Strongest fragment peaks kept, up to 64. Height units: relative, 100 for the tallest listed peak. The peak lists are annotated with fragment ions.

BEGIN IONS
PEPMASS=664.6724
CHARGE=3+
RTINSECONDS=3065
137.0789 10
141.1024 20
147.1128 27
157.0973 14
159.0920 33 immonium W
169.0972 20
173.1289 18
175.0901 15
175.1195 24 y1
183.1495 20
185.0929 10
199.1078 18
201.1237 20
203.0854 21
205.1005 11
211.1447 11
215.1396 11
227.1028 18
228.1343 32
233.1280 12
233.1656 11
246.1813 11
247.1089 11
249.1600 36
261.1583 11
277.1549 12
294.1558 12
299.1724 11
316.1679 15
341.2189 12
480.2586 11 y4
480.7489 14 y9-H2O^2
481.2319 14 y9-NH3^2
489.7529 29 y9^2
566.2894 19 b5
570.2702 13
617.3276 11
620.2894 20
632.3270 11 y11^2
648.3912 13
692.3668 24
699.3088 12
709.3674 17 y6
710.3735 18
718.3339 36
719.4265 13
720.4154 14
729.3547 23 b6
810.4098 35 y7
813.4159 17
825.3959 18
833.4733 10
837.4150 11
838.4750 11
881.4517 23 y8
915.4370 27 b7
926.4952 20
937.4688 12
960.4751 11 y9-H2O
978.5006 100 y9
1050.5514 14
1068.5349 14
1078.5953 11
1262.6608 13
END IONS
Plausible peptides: {"LHDTVYWVPATTQFSAR": "99%"}
Mods: none | Error: +2.6 ppm | Backbone bonds with an ion: 9 of 16 | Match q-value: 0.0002 | Precursor neutral mass: 1990.995 Da
Probably mixed in: AMILNLAPSASSNATTTVVK [z=3] - y1 147.1128, b2 203.0854, y2 246.1813, b3 316.1679, y6 648.3912, y7 719.4265, y8 833.4733, y13 1262.6608

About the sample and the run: The digesting enzyme was trypsin. Fragmentation by HCD.